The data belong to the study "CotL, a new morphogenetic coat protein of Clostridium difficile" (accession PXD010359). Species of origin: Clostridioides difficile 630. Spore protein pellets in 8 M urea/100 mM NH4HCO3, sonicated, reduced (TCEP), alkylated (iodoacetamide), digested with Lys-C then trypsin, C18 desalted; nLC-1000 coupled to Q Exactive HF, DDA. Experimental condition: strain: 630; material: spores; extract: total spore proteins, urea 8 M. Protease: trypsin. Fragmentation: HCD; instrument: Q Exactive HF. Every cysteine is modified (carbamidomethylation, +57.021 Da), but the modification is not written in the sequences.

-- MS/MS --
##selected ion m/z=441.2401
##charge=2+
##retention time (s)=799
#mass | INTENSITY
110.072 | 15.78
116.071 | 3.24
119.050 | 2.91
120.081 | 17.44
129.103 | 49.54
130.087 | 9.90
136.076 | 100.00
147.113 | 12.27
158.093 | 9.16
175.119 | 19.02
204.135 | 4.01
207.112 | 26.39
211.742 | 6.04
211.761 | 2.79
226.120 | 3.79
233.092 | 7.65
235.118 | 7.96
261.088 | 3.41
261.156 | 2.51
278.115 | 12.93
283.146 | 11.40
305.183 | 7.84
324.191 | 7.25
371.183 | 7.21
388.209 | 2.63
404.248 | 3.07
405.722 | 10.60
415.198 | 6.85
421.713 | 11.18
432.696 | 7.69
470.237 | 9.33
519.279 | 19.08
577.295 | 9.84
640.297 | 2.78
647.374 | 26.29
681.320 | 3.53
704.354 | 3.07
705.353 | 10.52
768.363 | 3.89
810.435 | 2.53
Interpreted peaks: 147.113 (y1), 204.135 (y2), 305.183 (y3), 404.248 (y4), 519.279 (y5), 647.374 (y6), 324.191 (y6 2+), 810.435 (y7), 405.722 (y7 2+), 577.295 (b5), 129.103 (y1-H2O), 130.087 (y1-NH3), 207.112 (a2), 136.076 (Imm-Y)
Call: AYKDVTGK, secure
PTMs: none
Elemental formula: C39H64N10O13
Monoisotopic mass: 880.4654 Da
Precursor mass error: +0.2 ppm
Bond coverage: 7 of 7
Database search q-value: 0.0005
Protein: Delta-lactam-biosynthetic de-N-acteylase (CD630_14300, Q18BV2)
Organism: Clostridioides difficile